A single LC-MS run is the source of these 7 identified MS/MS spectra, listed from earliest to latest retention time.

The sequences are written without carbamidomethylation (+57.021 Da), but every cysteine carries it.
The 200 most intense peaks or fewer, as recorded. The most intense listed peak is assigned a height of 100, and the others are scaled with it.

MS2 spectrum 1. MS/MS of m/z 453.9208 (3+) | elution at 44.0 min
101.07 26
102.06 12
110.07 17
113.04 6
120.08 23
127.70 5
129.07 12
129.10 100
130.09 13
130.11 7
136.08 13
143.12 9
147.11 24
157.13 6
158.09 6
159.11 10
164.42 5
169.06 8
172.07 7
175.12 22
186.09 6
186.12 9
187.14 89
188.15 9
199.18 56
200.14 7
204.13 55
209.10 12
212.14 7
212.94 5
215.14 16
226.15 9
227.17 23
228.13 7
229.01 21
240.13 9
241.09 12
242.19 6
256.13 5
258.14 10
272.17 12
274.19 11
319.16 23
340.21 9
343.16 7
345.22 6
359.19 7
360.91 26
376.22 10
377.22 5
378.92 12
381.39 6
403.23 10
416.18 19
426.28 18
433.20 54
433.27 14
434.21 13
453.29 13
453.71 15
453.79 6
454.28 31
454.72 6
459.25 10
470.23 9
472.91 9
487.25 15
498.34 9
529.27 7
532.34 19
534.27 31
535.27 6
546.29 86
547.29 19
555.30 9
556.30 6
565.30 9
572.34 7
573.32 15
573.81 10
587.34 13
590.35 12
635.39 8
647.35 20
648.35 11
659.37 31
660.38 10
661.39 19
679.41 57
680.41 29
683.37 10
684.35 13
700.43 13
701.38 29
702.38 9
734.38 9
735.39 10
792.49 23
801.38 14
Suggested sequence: TLKETQILNDGK
P(correct): 99%
Close rivals: nothing close
Peak assignments:
- 101.07: imm Q
- 102.06: imm E
- 129.10: y1-18
- 130.09: y1-17
- 130.11: y1-18 M+1
- 147.11: y1
- 186.12: y2-18
- 187.14: a2
- 188.15: a2 M+1
- 204.13: y2
- 215.14: b2
- 319.16: y3
- 343.16: int. LND
- 359.19: int. KET
- 416.18: y4-17
- 433.20: y4
- 434.21: y4 M+1
- 487.25: int. KETQ
- 529.27: y5-17
- 546.29: y5
- 547.29: y5 M+1
- 659.37: y6
- 660.38: y6 M+1
- 683.37: b6-18
- 684.35: b6-17
- 701.38: b6
- 702.38: b6 M+1
Likely interfering peptide: ILFVGTKK [z=2] - b2 227.17, y4 433.27, y5 532.34, y6 679.41, y7 792.49

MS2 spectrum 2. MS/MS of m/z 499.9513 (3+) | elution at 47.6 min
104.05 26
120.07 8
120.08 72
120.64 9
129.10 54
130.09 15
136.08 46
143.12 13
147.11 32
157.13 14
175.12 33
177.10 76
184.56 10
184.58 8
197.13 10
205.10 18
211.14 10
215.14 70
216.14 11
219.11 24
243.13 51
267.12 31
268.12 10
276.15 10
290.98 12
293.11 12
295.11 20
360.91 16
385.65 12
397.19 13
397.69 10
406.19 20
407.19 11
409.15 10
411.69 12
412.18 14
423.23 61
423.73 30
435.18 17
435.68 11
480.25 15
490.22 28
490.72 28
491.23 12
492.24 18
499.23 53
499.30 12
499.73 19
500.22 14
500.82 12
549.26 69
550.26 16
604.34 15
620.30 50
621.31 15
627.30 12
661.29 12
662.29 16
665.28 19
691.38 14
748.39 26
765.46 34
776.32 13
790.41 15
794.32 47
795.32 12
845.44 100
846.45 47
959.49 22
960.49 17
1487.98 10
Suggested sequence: GKNPVVIGIAGGSGSGK
P(correct): 90%
Close rivals: nothing close
Peak assignments:
- 129.10: y1-18
- 130.09: y1-17
- 147.11: y1
- 492.24: y6
- 549.26: y7
- 550.26: y7 M+1
- 604.34: b14(2+)
- 620.30: y8
- 765.46: b8
- 790.41: y10
Likely interfering peptide: LEYMNPGSSVKDR [z=3] - y1 175.12, b2 243.13, b3 406.19, y6 691.38, y7 748.39, y8 845.44, y9 959.49

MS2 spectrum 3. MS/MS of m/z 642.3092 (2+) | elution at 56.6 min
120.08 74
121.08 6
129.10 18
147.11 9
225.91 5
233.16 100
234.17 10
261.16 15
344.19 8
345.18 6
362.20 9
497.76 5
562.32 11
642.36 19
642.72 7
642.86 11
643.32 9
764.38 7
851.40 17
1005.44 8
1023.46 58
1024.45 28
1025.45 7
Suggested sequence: FLGDSSDSIQSK
P(correct): 99%
Close rivals: nothing close
Peak assignments:
- 120.08: imm F
- 121.08: imm F M+1
- 129.10: y1-18
- 147.11: y1
- 233.16: a2
- 234.17: a2 M+1
- 261.16: b2
- 344.19: y3-18
- 345.18: y3-17
- 362.20: y3
- 562.32: y5
- 764.38: y7
- 851.40: y8
- 1023.46: y10

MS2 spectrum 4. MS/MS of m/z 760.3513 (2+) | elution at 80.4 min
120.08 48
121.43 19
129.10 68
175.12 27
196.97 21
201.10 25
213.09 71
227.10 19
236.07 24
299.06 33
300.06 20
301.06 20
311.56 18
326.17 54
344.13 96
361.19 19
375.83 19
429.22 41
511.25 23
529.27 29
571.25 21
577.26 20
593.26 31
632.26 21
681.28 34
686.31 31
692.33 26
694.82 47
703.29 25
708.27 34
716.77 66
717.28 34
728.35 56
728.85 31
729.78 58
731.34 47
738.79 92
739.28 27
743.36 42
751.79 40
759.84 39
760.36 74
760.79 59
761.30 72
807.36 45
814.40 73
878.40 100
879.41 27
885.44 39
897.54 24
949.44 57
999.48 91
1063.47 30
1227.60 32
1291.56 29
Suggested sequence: MPDLNAADVEAAM(+15.99)R
P(correct): 99%
Close rivals: nothing close
Peak assignments:
- 175.12: y1
- 201.10: a2
- 326.17: int. PDL
- 344.13: b3
- 511.25: int. PDLNA
- 529.27: y5-64
- 571.25: b5
- 593.26: y5
- 686.31: y13-17(2+)
- 692.33: y6
- 694.82: y13(2+)
- 728.35: prec-64(2+)
- 728.85: prec-64(2+) M+1
- 743.36: y7-64
- 807.36: y7
- 814.40: y8-64
- 878.40: y8
- 885.44: y9-64
- 949.44: y9
- 999.48: y10-64
- 1063.47: y10

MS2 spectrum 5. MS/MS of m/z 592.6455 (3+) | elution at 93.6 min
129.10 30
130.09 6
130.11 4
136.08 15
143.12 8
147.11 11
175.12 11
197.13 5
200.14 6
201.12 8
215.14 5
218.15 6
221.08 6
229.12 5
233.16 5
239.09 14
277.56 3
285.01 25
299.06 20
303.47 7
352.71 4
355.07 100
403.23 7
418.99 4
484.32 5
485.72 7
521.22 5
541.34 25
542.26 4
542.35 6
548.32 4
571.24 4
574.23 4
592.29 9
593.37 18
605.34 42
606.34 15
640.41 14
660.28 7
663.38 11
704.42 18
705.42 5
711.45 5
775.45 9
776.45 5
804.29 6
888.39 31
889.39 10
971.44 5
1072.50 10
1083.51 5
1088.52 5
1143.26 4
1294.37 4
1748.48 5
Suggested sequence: ATKEDDIDLAVGIM(+15.99)LR
P(correct): 90%
Close rivals: nothing close
Peak assignments:
- 175.12: y1
- 352.71: y6(2+)
- 484.32: y4-64
- 541.34: y5-64
- 542.35: y5-64 M+1
- 548.32: y4
- 605.34: y5
- 606.34: y5 M+1
- 640.41: y6-64
- 660.28: b6
- 704.42: y6
- 705.42: y6 M+1
- 711.45: y7-64
- 775.45: y7
- 776.45: y7 M+1
- 888.39: b8
- 889.39: b8 M+1
- 1072.50: b10

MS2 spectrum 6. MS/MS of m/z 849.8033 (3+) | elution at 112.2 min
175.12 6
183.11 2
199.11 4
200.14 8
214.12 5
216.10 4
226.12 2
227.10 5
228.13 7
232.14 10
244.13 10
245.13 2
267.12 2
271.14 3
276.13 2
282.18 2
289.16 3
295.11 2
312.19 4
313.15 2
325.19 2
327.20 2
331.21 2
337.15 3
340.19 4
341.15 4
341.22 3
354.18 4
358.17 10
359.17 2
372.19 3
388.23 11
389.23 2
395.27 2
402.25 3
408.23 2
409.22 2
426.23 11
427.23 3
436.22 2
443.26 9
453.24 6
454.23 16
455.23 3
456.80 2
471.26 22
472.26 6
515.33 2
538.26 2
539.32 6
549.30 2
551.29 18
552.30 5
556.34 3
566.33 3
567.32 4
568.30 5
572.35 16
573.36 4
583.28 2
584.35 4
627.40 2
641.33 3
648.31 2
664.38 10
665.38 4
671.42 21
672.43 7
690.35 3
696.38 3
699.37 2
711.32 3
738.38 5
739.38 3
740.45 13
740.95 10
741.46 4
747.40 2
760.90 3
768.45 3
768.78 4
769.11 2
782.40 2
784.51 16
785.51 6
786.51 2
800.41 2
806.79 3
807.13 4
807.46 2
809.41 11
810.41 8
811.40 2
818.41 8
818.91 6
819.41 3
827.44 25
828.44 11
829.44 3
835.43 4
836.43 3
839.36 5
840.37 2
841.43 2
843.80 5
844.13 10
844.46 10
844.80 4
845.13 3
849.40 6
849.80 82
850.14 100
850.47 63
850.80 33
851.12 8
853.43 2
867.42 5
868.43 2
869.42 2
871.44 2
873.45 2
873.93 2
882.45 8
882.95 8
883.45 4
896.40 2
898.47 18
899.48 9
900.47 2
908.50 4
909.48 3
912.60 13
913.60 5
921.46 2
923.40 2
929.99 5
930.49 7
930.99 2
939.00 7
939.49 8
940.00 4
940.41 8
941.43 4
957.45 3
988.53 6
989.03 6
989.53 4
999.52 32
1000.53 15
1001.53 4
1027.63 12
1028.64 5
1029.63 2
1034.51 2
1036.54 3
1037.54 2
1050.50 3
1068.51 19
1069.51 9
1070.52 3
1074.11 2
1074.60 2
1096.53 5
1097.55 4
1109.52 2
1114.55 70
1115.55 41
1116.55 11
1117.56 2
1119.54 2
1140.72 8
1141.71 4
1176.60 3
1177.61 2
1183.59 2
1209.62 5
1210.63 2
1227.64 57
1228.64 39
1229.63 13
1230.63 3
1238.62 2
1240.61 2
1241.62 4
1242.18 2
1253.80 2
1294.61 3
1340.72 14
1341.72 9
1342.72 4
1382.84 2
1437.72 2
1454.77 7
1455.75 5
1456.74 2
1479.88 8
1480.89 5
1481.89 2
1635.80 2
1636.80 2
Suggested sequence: EDRYFQTKPELLDKIVGLLGGR
P(correct): 99%
Close rivals: nothing close
Peak assignments:
- 175.12: y1
- 228.13: int. LGG
- 232.14: y2
- 289.16: y3
- 327.20: int. TKP
- 340.19: int. PEL
- 341.22: int. GLLG
- 402.25: y4
- 456.80: y9(2+)
- 515.33: y5
- 568.30: int. PELLD
- 572.35: y6
- 573.36: y6 M+1
- 583.28: b9(2+)
- 627.40: y12(2+)
- 671.42: y7
- 672.43: y7 M+1
- 711.32: b5
- 740.45: y14(2+)
- 740.95: y14(2+) M+1
- 741.46: y14(2+) M+2
- 760.90: b12(2+)
- 768.45: y20(3+)
- 768.78: y20(3+) M+1
- 784.51: y8
- 785.51: y8 M+1
- 806.79: y21(3+)
- 807.13: y21(3+) M+1
- 807.46: y21(3+) M+2
- 809.41: b13-18(2+)
- 818.41: b13(2+)
- 818.91: b13(2+) M+1
- 819.41: b13(2+) M+2
- 839.36: b6
- 840.37: b6 M+1
- 843.80: prec-18(3+)
- 844.13: prec-17(3+)
- 844.46: prec-17(3+) M+1
- 844.80: prec-17(3+) M+2
- 845.13: prec-17(3+) M+3
- 849.80: prec(3+)
- 850.14: prec(3+) M+1
- 850.47: prec(3+) M+2
- 850.80: prec(3+) M+3
- 873.45: b14-18(2+)
- 873.93: b14-17(2+)
- 882.45: b14(2+)
- 882.95: b14(2+) M+1
- 883.45: b14(2+) M+2
- 912.60: y9
- 913.60: y9 M+1
- 923.40: b7-17
- 929.99: b15-18(2+)
- 930.49: b15-17(2+)
- 930.99: b15-17(2+) M+1
- 939.00: b15(2+)
- 940.41: b7
- 988.53: b16(2+)
- 989.03: b16(2+) M+1
- 989.53: b16(2+) M+2
- 1027.63: y10
- 1028.64: y10 M+1
- 1029.63: y10 M+2
- 1050.50: b8-18
- 1068.51: b8
- 1069.51: b8 M+1
- 1070.52: b8 M+2
- 1074.11: y19(2+)
- 1140.72: y11
- 1141.71: y11 M+1
- 1253.80: y12
- 1294.61: b10
- 1382.84: y13
- 1479.88: y14
- 1480.89: y14 M+1
- 1481.89: y14 M+2
- 1635.80: b13
- 1636.80: b13 M+1

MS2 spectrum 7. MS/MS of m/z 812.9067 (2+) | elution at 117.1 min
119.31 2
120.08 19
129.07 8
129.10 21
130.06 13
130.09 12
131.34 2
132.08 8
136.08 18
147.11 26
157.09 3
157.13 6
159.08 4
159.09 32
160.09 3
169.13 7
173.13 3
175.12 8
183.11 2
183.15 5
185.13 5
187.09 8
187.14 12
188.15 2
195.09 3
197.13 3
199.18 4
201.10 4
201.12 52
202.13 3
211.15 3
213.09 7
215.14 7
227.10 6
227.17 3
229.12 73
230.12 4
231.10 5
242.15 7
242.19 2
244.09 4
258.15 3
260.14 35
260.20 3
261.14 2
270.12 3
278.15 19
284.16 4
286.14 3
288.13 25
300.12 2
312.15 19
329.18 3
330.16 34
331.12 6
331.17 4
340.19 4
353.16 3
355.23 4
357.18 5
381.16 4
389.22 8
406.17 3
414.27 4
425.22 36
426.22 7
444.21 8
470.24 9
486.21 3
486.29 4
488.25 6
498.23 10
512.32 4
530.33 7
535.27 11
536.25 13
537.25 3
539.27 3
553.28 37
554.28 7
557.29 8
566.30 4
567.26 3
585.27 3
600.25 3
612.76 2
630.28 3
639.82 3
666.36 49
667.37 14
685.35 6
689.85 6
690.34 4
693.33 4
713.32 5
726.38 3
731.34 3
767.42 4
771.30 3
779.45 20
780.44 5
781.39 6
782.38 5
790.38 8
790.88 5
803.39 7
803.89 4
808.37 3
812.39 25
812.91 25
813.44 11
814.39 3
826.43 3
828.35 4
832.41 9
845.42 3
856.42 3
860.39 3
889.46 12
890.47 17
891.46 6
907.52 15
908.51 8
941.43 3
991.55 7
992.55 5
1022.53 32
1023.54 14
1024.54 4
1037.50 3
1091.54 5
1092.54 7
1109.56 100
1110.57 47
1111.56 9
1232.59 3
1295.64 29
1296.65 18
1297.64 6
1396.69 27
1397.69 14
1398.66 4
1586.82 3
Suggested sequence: VETWSDQILQFMK
P(correct): 99%
Close rivals: nothing close
Peak assignments:
- 120.08: imm F
- 129.10: y1-18
- 130.09: y1-17
- 147.11: y1
- 159.09: imm W
- 160.09: imm W M+1
- 199.18: int. IL-28
- 201.12: a2
- 202.13: a2 M+1
- 213.09: int. ET-18
- 227.17: int. IL
- 229.12: b2
- 230.12: b2 M+1
- 231.10: int. ET
- 242.15: int. QI
- 244.09: int. DQ
- 260.14: int. TW-28
- 261.14: int. TW-28 M+1
- 270.12: int. TW-18
- 278.15: y2
- 288.13: int. TW
- 312.15: b3-18
- 330.16: b3
- 331.12: int. SDQ
- 331.17: b3 M+1
- 355.23: int. QIL
- 357.18: int. DQI
- 389.22: int. LQF
- 425.22: y3
- 426.22: y3 M+1
- 444.21: int. SDQI
- 498.23: b4-18
- 535.27: y4-18
- 536.25: y4-17
- 537.25: y4-17 M+1
- 553.28: y4
- 554.28: y4 M+1
- 585.27: b5-18
- 666.36: y5
- 667.37: y5 M+1
- 689.85: y11-18(2+)
- 779.45: y6
- 812.91: prec(2+)
- 828.35: b7-18
- 941.43: b8-18
- 1022.53: y8
- 1023.54: y8 M+1
- 1024.54: y8 M+2
- 1091.54: y9-18
- 1092.54: y9-17
- 1109.56: y9
- 1110.57: y9 M+1
- 1295.64: y10
- 1296.65: y10 M+1
- 1396.69: y11
- 1397.69: y11 M+1

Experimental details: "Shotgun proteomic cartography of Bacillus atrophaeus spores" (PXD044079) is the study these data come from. Taxonomy: Bacillus atrophaeus ATCC 9372. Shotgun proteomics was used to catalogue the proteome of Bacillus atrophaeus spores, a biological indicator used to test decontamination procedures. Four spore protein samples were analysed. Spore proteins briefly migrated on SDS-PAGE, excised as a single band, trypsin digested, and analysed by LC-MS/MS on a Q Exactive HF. Sample conditions: strain: ATCC 9372; material: spores; extract: SDS-PAGE single band, trypsin digest. Digestion: trypsin. Measured on Q Exactive HF.